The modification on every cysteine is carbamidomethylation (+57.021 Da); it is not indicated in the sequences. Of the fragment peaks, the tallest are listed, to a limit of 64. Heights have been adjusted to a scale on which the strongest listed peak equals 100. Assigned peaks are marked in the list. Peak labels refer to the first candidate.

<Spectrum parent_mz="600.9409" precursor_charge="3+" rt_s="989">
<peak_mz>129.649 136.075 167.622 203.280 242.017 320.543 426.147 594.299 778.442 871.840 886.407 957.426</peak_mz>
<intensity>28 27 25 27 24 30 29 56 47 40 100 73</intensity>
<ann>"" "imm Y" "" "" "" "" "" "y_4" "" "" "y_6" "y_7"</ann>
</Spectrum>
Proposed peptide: RAECQQAAYEYQQR (0.60)

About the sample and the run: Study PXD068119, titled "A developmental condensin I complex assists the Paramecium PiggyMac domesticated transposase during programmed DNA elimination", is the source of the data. The sample was obtained from Paramecium tetraurelia. The study asks how the Paramecium PiggyMac (Pgm) domesticated transposase and its PgmL partners are targeted during programmed DNA elimination. Proximity labelling proteomes of Pgm and PgmL4a revealed condensin I subunits, and immunoprecipitations of a developmental condensin tested its physical links to the cleavage machinery. Proteins were digested with trypsin. Tandem mass spectra were obtained on timsTOF Pro 2.